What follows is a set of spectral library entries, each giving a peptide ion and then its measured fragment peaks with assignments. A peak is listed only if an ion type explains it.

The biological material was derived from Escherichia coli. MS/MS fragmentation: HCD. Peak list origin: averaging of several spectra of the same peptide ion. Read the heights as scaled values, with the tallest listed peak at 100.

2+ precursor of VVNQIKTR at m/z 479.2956
"101.071","7" immonium Q
"112.087","16" immonium R-NH3
"157.108","14" y1-H2O
"158.093","16" y1-NH3
"171.149","96" a2
"175.119","85" y1
"186.124","5" int(VN-CO)
"199.144","25" b2
"214.119","5" int(VN)
"242.186","4" int(IK)
"243.109","26" int(NQ)
"276.167","18" y2
"313.188","6" b3
"314.204","11" y5-H2O^2
"314.694","10" y5-NH3^2
"342.179","6" int(VNQ)
"356.193","6" int(NQI)
"371.716","8" y6-NH3^2
"380.228","12" y6^2
"387.236","10" y3-NH3
"404.262","32" y3
"429.765","6" y7^2
"500.321","5" y4-NH3
"517.346","42" y4
"628.379","11" y5-NH3
"645.403","32" y5
"742.417","33" y6-NH3
"759.446","100" y6
"841.488","8" y7-NH3
"858.521","15" y7
Assignment confidence: 99%

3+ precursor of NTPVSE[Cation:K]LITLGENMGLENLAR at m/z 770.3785
"102.055","17" immonium E
"112.087","11" immonium R-NH3
"157.108","11" y1-H2O
"158.092","15" y1-NH3
"175.119","100" y1
"188.103","97" a2
"198.088","15" b2-H2O
"216.098","40" b2
"246.157","11" y2
"456.254","24" y4-NH3
"473.284","26" y4
"584.316","13" y5-H2O
"602.326","15" y5
"698.681","31" y19^3
"772.432","34" y7
"897.432","9" y16-NH3^2
"903.471","21" y8
"904.463","13" y8+i
"940.952","15" y17-NH3^2
"949.457","27" y17^2
"998.990","16" y18^2
"1000.490","32" y9-NH3
"1047.519","26" y19^2
"1128.557","13" y10-H2O
"1203.584","15" y11
Assignment confidence: 99%